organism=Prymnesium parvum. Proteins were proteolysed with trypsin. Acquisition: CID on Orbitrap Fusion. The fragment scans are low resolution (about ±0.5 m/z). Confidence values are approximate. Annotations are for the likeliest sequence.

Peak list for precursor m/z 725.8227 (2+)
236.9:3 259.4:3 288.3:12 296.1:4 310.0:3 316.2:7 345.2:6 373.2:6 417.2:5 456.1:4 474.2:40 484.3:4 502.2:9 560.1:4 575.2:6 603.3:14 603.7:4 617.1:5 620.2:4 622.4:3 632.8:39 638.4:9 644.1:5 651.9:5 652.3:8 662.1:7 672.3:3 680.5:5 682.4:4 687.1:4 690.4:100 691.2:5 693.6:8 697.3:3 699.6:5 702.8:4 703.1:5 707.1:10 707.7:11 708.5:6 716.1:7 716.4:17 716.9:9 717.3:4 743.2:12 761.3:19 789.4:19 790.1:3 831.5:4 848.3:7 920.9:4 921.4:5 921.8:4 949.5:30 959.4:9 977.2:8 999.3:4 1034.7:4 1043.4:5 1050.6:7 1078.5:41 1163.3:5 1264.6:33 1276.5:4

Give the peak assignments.
ion	m/z
y_6	690.4
y_9	1078.5
y_4	474.2
y_11^2	632.8
y_11	1264.6
y_8	949.5
b_7	761.3
y_7	789.4
y_5	603.3
y_2	288.3
b_7-18	743.2
prec-18^2	716.9
b_9-18	959.4
b_5	502.2
b_8	848.3
b_6	662.1
b_4	373.2
a_4	345.2
y_3	417.2
b_6-18	644.1
y_6+i	691.2
b_5-18	484.3
b_12	1276.5
y_12^2	682.4
y_6-18	672.3

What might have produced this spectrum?
1. SVGEEC(cam)VSEGELR (confidence 99%)

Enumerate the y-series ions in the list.
y2, y3, y4, y5, y6, y7, y8, y9, y11 and y12.

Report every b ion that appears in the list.
b4, b5, b6, b7, b8 and b12.